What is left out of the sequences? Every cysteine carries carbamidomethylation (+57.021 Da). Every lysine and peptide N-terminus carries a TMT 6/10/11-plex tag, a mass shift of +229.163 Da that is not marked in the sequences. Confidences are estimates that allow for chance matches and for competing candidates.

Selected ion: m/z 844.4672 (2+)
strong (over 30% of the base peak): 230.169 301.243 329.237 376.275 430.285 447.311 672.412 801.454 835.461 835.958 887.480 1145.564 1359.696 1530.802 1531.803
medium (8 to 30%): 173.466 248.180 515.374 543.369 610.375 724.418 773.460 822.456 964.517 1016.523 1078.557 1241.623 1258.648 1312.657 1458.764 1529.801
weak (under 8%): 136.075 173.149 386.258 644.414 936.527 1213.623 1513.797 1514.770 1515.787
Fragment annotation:
- y1, 376.275
- y2, 447.311
- y3, 610.375
- y4, 724.418
- y5, 887.480
- y6, 1016.523
- y7, 1145.564
- y8, 1258.648
- y9, 1359.696
- b1, 329.237
- b2, 430.285
- b3, 543.369
- b4, 672.412
- b5, 801.454
- b6, 964.517
- b7, 1078.557
- b8, 1241.623
- b9, 1312.657
- a1, 301.243
- a3, 515.374
- a4, 644.414
- a5, 773.460
- a6, 936.527
- a8, 1213.623
- parent-H2O²⁺, 835.461
- parent-NH3²⁺, 835.958
- Imm-Y, 136.075
- intact tag, 230.169
Matches: {"VTIEEYNYAK": "firm"}
Mods: only the fixed ones
Molecular formula: C72[13C]8H124N14[15N]2O23
Monoisotopic mass: 1686.9234 Da
Share of listed intensity explained: 81%
Backbone bonds with an ion: 9 of 9
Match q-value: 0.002
Observed mass: 1686.920 Da

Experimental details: The sample derives from Thermochaetoides thermophila. Digestion of the proteins employed trypsin. Instrument and fragmentation method: Q Exactive Plus, HCD.